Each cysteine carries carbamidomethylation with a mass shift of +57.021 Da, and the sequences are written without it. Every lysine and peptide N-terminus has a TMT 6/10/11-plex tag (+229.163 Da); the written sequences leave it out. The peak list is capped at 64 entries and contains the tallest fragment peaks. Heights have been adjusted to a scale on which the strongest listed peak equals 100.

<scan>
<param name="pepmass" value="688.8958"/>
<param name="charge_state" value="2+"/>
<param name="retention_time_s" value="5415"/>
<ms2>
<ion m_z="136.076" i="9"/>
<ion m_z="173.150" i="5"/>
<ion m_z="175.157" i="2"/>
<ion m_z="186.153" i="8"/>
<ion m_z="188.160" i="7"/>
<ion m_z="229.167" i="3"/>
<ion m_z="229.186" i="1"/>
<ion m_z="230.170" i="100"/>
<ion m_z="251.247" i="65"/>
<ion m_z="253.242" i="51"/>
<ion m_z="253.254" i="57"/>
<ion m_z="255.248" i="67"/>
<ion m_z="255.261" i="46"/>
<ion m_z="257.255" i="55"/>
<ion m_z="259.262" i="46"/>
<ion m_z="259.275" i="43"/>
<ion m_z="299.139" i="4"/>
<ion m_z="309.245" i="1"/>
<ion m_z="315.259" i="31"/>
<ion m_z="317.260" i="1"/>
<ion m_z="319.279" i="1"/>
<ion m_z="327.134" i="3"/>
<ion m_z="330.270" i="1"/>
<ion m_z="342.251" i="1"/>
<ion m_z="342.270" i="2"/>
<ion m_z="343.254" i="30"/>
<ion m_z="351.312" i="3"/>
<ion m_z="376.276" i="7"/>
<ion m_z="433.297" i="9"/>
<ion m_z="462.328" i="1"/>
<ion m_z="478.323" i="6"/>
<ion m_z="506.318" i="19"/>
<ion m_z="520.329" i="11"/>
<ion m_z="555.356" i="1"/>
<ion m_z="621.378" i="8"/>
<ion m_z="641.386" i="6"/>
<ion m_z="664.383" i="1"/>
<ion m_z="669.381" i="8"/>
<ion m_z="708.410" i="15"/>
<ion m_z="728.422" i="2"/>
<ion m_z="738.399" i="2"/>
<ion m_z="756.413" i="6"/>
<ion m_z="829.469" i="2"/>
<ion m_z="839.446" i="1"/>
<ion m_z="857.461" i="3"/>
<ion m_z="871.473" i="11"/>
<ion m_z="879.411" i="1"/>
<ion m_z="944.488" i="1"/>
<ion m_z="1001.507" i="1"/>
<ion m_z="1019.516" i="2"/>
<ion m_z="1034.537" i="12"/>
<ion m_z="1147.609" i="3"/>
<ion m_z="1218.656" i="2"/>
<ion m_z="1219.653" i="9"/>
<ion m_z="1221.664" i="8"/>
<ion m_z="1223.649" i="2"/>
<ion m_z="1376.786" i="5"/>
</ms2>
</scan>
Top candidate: IYYSTSGK - secure, 99%
Modifications: only the fixed ones; Error: +1.3 ppm; Share of listed intensity explained: 38%; Measured neutral mass: 1375.777 Da; Residues the ladder does not order: none
Peak labels:
230.17	cleaved tag
315.26	a1
343.25	b1
506.32	b2
708.41	y5
1034.54	y7
520.33	y3
871.47	y6
136.08	immonium Y
433.30	y2
621.38	y4
669.38	b3
376.28	y1
641.39	a3
756.41	b4
478.32	a2
1376.79	precursor
857.46	b5
738.40	b4-H2O
728.42	a4
829.47	a5
839.45	b5-H2O
1001.51	b7
944.49	b6

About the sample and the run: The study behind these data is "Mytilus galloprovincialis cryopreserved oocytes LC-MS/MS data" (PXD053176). The material is from Mytilus galloprovincialis. The proteins underwent trypsin digestion. Acquisition was done on LTQ Orbitrap Elite.